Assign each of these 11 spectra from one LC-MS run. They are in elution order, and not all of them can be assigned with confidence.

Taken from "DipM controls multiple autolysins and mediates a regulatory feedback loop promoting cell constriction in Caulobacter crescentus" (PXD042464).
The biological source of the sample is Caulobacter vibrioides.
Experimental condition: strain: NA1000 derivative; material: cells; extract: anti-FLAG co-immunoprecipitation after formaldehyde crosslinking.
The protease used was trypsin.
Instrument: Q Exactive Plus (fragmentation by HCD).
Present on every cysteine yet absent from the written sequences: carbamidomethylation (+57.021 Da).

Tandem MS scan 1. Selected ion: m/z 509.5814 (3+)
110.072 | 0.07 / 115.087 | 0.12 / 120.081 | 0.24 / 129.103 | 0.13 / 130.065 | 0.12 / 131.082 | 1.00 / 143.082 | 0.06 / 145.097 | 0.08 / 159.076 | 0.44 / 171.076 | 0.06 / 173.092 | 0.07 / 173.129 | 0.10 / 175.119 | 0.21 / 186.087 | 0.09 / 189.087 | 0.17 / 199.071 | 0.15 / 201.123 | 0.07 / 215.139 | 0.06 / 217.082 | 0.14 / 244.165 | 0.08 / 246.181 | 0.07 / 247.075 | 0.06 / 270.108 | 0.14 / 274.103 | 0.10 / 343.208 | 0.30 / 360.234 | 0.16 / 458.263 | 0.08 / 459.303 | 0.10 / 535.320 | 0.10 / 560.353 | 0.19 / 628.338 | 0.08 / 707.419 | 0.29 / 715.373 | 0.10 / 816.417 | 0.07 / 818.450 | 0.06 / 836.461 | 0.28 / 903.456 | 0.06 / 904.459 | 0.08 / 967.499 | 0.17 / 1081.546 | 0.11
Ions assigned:
* 120.081 = immonium F
* 131.082 = a(2)+
* 145.097 = TA-CO internal
* 159.076 = b(2)+
* 173.092 = TA internal
* 173.129 = TV-CO internal
* 175.119 = y(1)+
* 186.087 = AN internal
* 189.087 = DT-CO internal
* 199.071 = DT-H2O internal
* 201.123 = TV internal
* 217.082 = DT internal
* 274.103 = b(3)+
* 343.208 = y(3)-NH3+
* 360.234 = y(3)+
* 459.303 = y(4)+
* 560.353 = y(5)+
* 707.419 = y(6)+
* 818.450 = y(7)-H2O+
* 836.461 = y(7)+
* 967.499 = y(8)+
* 1081.546 = y(9)+
Likeliest peptide: SADTANMEFTVGKR (prob. 99%)

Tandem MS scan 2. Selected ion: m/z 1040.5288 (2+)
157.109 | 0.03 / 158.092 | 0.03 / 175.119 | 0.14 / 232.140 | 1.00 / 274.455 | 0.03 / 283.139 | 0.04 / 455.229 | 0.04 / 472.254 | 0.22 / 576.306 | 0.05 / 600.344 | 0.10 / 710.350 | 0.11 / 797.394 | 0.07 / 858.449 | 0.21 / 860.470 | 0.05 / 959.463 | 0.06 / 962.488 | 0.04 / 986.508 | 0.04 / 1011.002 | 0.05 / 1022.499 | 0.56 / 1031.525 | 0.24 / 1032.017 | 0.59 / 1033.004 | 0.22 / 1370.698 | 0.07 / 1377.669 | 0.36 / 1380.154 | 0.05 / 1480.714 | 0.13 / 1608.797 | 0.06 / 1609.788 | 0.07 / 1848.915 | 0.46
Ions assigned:
* 157.109 = y(1)-H2O+
* 158.092 = y(1)-NH3+
* 175.119 = y(1)+
* 232.140 = y(2)+
* 283.139 = PNA internal
* 455.229 = b(4)-NH3+
* 472.254 = b(4)+
* 600.344 = b(5)+
* 710.350 = y(6)+
* 858.449 = b(15)-H2O++
* 860.470 = b(7)+
* 962.488 = y(17)++
* 1031.525 = p-H2O++
* 1032.017 = p-NH3++
* 1370.698 = b(12)+
* 1480.714 = y(13)+
* 1608.797 = y(14)+
* 1609.788 = y(14)+ 13C
* 1848.915 = b(16)+
Likeliest peptide: RSVEKPYPNAVEYISDGR (prob. 90%)

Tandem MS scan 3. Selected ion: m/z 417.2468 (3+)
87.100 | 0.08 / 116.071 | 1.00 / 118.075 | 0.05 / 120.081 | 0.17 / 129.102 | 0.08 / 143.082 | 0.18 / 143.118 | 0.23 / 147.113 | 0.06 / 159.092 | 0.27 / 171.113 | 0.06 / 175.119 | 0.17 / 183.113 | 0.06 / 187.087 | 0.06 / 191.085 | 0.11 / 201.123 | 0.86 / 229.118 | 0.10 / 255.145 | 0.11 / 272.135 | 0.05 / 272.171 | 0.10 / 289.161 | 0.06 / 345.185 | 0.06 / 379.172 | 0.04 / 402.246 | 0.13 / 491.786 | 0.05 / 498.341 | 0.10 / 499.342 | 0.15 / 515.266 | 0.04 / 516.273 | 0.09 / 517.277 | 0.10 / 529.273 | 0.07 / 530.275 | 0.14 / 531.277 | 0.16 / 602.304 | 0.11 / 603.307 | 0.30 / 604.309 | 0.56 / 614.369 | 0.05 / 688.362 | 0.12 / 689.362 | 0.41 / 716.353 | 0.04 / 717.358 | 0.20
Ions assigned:
* 129.102 = y(1)-H2O+
* 143.118 = a(2)+
* 147.113 = y(1)+
* 171.113 = b(2)+
* 491.786 = y(9)++
* 531.277 = b(6)-H2O+
Likeliest peptide: GLPSGHLTVQLK (prob. 90%)

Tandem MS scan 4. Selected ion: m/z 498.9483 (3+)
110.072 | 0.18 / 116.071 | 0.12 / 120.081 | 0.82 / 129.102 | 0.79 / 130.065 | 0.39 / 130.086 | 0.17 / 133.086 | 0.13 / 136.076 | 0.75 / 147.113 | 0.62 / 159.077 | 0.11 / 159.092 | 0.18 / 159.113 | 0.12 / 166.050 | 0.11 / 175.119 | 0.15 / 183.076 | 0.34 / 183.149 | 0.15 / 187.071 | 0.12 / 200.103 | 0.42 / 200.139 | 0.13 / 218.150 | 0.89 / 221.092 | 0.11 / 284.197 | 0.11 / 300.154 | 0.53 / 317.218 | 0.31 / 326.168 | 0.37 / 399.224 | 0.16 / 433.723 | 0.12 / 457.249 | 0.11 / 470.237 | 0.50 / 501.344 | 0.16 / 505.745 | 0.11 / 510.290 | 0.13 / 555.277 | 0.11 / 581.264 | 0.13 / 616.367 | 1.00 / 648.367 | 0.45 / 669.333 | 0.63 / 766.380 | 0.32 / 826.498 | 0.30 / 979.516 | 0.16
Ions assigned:
* 129.102 = y(1)-H2O+
* 130.086 = y(1)-NH3+
* 147.113 = y(1)+
* 159.077 = DA-CO internal
* 159.113 = y(3)++
* 183.076 = b(2)-NH3+
* 187.071 = DA internal
* 200.103 = b(2)+
* 200.139 = y(2)-H2O+
* 218.150 = y(2)+
* 284.197 = ALV internal
* 300.154 = IDA internal
* 317.218 = y(3)+
* 326.168 = b(6)-H2O++
* 399.224 = DALV internal
* 457.249 = b(4)+
* 470.237 = TRPD internal
* 501.344 = y(5)+
* 510.290 = PIDAL internal
* 616.367 = y(6)+
* 648.367 = y(12)++
* 669.333 = b(6)+
* 766.380 = b(7)+
* 826.498 = y(8)+
Likeliest peptide: AQTRPDPIDALVAK (prob. 99%)

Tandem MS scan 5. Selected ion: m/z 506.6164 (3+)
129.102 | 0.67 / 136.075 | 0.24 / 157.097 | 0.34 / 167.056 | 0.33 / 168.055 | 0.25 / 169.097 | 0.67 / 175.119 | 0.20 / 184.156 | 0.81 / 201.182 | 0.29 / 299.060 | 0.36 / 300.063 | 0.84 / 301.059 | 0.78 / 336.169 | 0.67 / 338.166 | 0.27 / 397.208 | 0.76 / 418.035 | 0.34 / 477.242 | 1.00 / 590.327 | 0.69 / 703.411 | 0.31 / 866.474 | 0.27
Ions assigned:
* 129.102 = a(2)+
* 136.075 = immonium Y
* 157.097 = b(2)+
* 175.119 = y(1)+
* 397.208 = PALD internal
* 477.242 = y(4)+
* 590.327 = y(5)+
* 703.411 = y(6)+
* 866.474 = y(7)+
Likeliest peptide: GVVPALDYLITSNR (prob. 90%)

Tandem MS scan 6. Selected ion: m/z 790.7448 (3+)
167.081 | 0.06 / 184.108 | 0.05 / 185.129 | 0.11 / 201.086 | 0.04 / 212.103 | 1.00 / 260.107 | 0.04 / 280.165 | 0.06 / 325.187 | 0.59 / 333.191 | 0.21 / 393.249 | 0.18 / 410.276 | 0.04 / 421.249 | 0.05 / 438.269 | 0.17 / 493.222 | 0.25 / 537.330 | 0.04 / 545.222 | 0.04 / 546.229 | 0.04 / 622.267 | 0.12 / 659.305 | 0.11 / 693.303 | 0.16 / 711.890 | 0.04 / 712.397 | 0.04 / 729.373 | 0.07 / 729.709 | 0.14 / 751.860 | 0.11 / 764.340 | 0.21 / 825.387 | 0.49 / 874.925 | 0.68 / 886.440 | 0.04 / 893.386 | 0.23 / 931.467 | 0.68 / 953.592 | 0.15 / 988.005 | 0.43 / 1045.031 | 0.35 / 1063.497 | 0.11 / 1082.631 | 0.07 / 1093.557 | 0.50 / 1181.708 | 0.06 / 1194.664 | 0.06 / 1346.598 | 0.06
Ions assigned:
* 184.108 = PN-CO internal
* 185.129 = b(2)+
* 201.086 = EA internal
* 212.103 = PN internal
* 325.187 = IPN internal
* 333.191 = y(2)+
* 438.269 = IPNL internal
* 493.222 = y(3)+
* 622.267 = y(4)+
* 693.303 = y(5)+
* 729.373 = y(19)+++
* 729.709 = y(19)+++ 13C
* 751.860 = y(13)++
* 764.340 = y(6)+
* 825.387 = y(14)++
* 874.925 = y(15)++
* 893.386 = y(7)+
* 931.467 = y(16)++
* 988.005 = y(17)++
* 1045.031 = y(18)++
* 1063.497 = y(9)+
* 1093.557 = y(19)++
* 1346.598 = y(12)+
Likeliest peptide: AIPNLLVFRPADAVEAAECWK (prob. 99%)

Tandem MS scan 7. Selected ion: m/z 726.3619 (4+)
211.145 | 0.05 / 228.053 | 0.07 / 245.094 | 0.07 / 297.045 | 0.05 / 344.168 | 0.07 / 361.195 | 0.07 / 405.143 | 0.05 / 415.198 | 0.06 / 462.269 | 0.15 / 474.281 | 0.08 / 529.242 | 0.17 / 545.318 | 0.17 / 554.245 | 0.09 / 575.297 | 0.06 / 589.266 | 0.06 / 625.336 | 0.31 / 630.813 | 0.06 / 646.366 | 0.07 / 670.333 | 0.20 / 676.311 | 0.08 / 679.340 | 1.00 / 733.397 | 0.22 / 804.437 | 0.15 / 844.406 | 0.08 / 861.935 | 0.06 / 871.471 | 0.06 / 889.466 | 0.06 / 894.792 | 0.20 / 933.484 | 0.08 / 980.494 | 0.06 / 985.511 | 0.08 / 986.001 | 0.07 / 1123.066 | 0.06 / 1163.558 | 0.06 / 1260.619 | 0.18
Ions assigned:
* 211.145 = LP internal
* 245.094 = PM[+15.9949] internal
* 344.168 = y(2)-NH3+
* 361.195 = y(2)+
* 405.143 = b(4)+
* 415.198 = PM[+15.9949]VA internal
* 474.281 = y(3)+
* 529.242 = PM[+15.9949]VAN internal
* 545.318 = y(4)+
* 554.245 = PPTEE internal
* 589.266 = b(6)+
* 630.813 = y(11)++
* 646.366 = y(5)+
* 670.333 = y(12)-H2O++
* 676.311 = PM[+15.9949]VANF internal
* 679.340 = y(12)++
* 733.397 = y(6)+
* 804.437 = y(7)+
* 933.484 = y(8)+
* 1163.558 = y(10)+
* 1260.619 = y(11)+
Likeliest peptide: GMDTLALPM[+15.9949]VANFPAPPTEEASTAIWR (prob. 90%)

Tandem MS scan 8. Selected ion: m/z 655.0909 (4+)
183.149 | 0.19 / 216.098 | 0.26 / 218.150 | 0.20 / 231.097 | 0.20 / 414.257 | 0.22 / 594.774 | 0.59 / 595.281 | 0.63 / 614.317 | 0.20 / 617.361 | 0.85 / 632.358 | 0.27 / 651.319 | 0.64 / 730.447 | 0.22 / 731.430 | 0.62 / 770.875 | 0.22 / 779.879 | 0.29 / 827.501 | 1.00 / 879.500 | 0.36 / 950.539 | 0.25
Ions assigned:
* 414.257 = y(7)++
* 594.774 = b(10)++
* 595.281 = b(10)++ 13C
* 617.361 = y(5)+
* 651.319 = b(11)++
* 730.447 = y(6)+
* 770.875 = b(14)-H2O++
* 779.879 = b(14)++
* 827.501 = y(7)+
Likeliest peptide: FDIREFHDAGLLSGMTPLTVLER (prob. 90%)

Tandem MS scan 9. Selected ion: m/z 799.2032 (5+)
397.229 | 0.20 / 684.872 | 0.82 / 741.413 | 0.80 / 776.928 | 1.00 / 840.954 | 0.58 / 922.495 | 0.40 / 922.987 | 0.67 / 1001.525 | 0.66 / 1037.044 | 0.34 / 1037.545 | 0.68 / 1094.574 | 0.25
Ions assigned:
* 684.872 = y(12)++
* 741.413 = y(13)++
* 776.928 = y(14)++
* 840.954 = y(15)++
* 922.495 = y(16)++
* 1001.525 = y(18)++
* 1037.044 = y(19)++
* 1037.545 = y(19)++ 13C
Likeliest peptide: MIAWFGGAEPVTAEGAM[+15.9949]ALASAYQAIGQNPQATDLIRR (prob. 40%) / M[+15.9949]IAWFGGAEPVTAEGAMALASAYQAIGQNPQATDLIRR (prob. 20%)
The peaks do not settle the modification site.

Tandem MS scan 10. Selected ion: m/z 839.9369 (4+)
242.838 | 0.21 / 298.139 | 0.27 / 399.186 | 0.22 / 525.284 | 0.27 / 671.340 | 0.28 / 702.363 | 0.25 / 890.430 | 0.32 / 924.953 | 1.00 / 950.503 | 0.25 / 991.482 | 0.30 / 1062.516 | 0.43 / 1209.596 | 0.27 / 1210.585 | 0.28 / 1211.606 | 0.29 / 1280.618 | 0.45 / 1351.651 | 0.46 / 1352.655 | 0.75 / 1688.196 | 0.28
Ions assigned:
* 298.139 = PAE internal
* 399.186 = PAET internal
* 671.340 = b(7)+
* 702.363 = y(6)+
* 890.430 = y(8)+
* 924.953 = y(18)++
* 950.503 = b(10)-H2O+
* 991.482 = y(9)+
* 1062.516 = y(10)+
* 1209.596 = y(11)+
* 1280.618 = y(12)+
* 1351.651 = y(13)+
* 1352.655 = y(13)+ 13C
Likeliest peptide: ALVNDSAPVTVLTGGLPAETVAAFATGMGIGHYR (prob. 90%)

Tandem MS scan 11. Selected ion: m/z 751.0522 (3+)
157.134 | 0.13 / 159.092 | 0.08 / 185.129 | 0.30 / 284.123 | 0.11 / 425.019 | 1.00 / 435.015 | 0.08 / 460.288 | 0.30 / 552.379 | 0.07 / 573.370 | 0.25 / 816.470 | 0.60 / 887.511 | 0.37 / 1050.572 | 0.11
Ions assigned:
* 157.134 = a(2)+
* 159.092 = immonium W
* 185.129 = b(2)+
* 284.123 = PAD internal
* 460.288 = y(4)+
* 573.370 = y(5)+
* 816.470 = y(7)+
* 887.511 = y(8)+
* 1050.572 = y(9)+
Likeliest peptide: ALAPADVAESEFYAGWIALTR (prob. 90%)